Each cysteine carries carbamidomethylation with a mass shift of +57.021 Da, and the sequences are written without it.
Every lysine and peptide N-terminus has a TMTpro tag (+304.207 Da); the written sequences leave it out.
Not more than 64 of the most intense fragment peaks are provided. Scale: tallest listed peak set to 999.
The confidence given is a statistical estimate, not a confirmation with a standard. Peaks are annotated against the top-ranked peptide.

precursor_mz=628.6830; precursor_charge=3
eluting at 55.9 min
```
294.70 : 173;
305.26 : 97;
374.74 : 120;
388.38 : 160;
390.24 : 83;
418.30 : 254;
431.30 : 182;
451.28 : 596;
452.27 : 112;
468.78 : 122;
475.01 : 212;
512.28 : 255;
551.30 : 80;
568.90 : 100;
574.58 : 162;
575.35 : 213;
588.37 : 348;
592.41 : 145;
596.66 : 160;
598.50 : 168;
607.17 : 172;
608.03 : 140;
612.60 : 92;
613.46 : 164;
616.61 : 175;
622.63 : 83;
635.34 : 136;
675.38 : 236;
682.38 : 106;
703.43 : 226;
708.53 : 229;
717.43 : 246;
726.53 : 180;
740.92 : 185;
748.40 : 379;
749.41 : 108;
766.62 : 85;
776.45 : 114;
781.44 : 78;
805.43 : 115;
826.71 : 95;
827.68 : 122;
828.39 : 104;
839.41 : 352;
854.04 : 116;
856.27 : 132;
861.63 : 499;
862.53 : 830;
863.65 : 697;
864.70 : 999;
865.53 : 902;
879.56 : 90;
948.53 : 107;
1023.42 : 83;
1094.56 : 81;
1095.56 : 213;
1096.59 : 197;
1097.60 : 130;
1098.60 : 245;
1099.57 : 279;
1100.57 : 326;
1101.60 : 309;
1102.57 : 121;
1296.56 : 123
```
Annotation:
451.28,y1
588.37,y2
294.70,y2^2+
675.38,y3
776.45,y4
468.78,y5^2+
1023.42,y6
512.28,y6^2+
568.90,y7^2+
740.92,y10^2+
635.34,b3
748.40,b4
861.63,b5
431.30,b5^2+
948.53,b6
475.01,b6^2+
1296.56,b9
717.43,b10^2+
708.53,b10-H2O^2+
622.63,precursor-H2O^3+
452.27,y1 isotope
749.41,b4 isotope
Ranking:
1. VCALLSCTSHK (confidence 99%)
Modified residues: only the fixed ones
Theoretical neutral mass: 1883.0254 Da
Bond coverage: 9 of 10
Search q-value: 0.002
Species: Homo sapiens
Neutral mass: 1883.027 Da

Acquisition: Sample: Homo sapiens. Protein cleavage by trypsin. The instrument was Orbitrap Eclipse, and the fragmentation method was CID. Fragment tolerance: 0.5 m/z.